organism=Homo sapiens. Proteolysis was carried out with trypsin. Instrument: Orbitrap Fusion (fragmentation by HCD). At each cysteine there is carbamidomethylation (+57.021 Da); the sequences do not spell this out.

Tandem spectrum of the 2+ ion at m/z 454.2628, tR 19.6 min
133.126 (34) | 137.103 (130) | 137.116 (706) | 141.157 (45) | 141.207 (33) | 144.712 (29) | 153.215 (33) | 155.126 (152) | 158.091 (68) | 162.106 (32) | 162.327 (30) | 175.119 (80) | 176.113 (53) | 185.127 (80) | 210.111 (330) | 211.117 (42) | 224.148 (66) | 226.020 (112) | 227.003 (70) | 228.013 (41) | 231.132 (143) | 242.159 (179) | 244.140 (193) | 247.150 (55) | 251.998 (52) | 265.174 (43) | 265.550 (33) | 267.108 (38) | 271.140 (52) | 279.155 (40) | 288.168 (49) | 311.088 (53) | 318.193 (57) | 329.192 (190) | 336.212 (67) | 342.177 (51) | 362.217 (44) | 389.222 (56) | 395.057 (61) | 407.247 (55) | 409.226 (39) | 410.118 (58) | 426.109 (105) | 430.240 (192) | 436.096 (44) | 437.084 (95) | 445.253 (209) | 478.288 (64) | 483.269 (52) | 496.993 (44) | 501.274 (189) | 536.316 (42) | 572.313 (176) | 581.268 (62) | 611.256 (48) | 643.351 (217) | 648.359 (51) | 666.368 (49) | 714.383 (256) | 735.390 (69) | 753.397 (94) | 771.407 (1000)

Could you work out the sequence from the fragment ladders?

The 2+ precursor at m/z 454.2628 corresponds to a neutral mass of 906.511 Da.

y fragments, read from the C-terminus, starting with one water and one proton (19.018):
y1 155.126: +136.108 = K(+8.01)
y2 242.159: +87.033 = S
y3 329.192: +87.033 = S
y4 430.240: +101.048 = T
y5 501.274: +71.034 = A
y6 572.313: +71.039 = A
y7 643.351: +71.038 = A
y8 714.383: +71.032 = A
y9 771.407: +57.024 = G
Last y ion to whole peptide (MH+): 136.11 = K(+8.01)

Starting from a proton (1.007), the b series reads from the N-terminus:
b(n) 265.174: +264.167 = unidentified residues
b(n) 336.212: +71.038 = A
b(n) 407.247: +71.035 = A
b(n) 478.288: +71.041 = A
b(n) 666.368: +188.080 = tentatively G + M, or S + T, order unknown
b(n) 753.397: +87.029 = S
Gap from the last b ion to MH+ - H2O: 136.11 = K(+8.01)

Calculated mass 906.511 Da; matched peptide K[Label:13C(6)15N(2)]GAAAATSSK[Label:13C(6)15N(2)].

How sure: 99%
Identified fragments: [(137.116, "y1-H2O"), (155.126, "y1"), (224.148, "y2-H2O"), (231.132, "b6-NH3++"), (242.159, "y2"), (265.174, "b3"), (271.140, "internal-GAAA"), (329.192, "y3"), (336.212, "b4"), (407.247, "b5"), (430.240, "y4"), (445.253, "precursor-H2O++"), (478.288, "b6"), (483.269, "y5-H2O"), (501.274, "y5"), (572.313, "y6"), (643.351, "y7"), (648.359, "b8-H2O"), (666.368, "b8"), (714.383, "y8"), (735.390, "b9-H2O"), (753.397, "b9"), (771.407, "y9")]